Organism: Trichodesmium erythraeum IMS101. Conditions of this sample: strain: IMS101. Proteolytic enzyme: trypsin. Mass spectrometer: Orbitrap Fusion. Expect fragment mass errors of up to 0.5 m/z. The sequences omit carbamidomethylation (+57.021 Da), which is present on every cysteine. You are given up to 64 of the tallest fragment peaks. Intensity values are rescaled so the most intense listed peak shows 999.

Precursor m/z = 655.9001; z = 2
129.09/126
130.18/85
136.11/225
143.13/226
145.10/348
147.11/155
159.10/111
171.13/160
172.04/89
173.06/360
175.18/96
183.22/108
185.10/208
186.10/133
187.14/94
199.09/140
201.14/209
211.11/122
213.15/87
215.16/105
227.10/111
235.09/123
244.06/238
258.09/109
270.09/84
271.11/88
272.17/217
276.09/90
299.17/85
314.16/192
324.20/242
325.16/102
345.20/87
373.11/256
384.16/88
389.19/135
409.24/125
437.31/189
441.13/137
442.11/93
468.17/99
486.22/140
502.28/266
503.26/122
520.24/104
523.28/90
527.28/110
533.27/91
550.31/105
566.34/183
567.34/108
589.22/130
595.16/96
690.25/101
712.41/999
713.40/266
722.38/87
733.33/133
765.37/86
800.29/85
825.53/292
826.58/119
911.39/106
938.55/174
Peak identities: [(147.11, "y1"), (276.09, "y2"), (389.19, "y3"), (502.28, "y4"), (712.41, "y6"), (825.53, "y7"), (938.55, "y8"), (173.06, "b2"), (244.06, "b3"), (373.11, "b4"), (486.22, "b5"), (129.09, "y1-H2O"), (258.09, "y2-H2O"), (468.17, "b5-H2O"), (145.10, "a2"), (345.20, "a4"), (503.26, "y4 isotope"), (713.40, "y6 isotope"), (826.58, "y7 isotope")]
Top candidate: TAAEIIPILLEK (prob. 0.99)
Molecular formula: C61H107N13O18; Matched intensity: 44%; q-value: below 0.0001; From protein: Polysaccharide deacetylase (Tery_3931, Q10XR2); Observed mass: 1309.786 Da